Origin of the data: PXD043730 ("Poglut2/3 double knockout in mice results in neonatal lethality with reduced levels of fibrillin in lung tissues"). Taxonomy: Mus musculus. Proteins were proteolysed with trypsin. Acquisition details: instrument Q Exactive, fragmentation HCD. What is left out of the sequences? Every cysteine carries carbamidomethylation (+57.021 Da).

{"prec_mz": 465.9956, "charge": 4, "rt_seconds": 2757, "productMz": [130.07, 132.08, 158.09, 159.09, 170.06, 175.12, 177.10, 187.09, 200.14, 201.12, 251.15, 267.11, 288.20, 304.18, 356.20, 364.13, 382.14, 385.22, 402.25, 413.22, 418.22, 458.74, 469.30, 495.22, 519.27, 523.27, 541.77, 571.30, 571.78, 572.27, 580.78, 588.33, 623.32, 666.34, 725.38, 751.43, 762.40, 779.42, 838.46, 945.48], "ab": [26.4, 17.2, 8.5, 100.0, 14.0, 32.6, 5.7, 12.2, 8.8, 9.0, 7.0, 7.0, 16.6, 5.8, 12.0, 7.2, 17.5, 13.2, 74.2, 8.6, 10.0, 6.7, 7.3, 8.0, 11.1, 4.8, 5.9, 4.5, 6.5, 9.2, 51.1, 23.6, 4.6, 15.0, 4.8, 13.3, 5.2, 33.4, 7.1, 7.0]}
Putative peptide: RFNTFIHEDIWNIR [99%]
Elemental formula: C86H125N25O22 | Calculated mass: 1859.9431 Da | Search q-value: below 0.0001 | Source protein: Ribonuclease 4 (Rnase4, Q9JJH1) | Species: Mus musculus | Observed mass: 1859.953 Da
Peak labels: 158.09 -> y1-17; 159.09 -> immonium W; 175.12 -> y1; 251.15 -> int(IH); 267.11 -> int(HE); 288.20 -> y2; 304.18 -> b2; 364.13 -> int(HED-18); 382.14 -> int(HED); 385.22 -> y3-17; 402.25 -> y3; 418.22 -> b3; 458.74 -> b7^2; 495.22 -> int(IHED); 519.27 -> b4; 523.27 -> b8^2; 541.77 -> y8^2; 571.30 -> y4-17; 571.78 -> b9-18^2; 572.27 -> b9-18^2 13C; 580.78 -> b9^2; 588.33 -> y4; 666.34 -> b5; 751.43 -> a6; 762.40 -> b6-17; 779.42 -> b6; 945.48 -> y7